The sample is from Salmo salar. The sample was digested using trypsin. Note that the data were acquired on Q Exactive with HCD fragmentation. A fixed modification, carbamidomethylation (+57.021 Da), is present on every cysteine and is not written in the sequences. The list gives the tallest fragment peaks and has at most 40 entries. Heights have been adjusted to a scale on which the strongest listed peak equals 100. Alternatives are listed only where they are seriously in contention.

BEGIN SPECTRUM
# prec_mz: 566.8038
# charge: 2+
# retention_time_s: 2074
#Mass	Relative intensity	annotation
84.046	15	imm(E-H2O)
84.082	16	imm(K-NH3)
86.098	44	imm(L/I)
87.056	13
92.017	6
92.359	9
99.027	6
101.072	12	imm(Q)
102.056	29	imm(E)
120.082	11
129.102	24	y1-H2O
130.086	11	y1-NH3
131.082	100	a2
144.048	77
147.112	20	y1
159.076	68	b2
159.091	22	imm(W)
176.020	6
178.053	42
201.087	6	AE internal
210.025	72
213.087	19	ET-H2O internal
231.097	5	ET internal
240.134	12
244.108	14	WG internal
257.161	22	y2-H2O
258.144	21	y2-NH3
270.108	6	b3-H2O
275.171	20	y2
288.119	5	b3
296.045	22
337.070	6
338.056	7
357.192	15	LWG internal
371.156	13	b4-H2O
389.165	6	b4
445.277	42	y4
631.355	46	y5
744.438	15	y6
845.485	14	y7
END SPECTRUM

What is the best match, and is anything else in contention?
SAETLWGIQK (prob. 99%)

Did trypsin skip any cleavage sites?
No, none.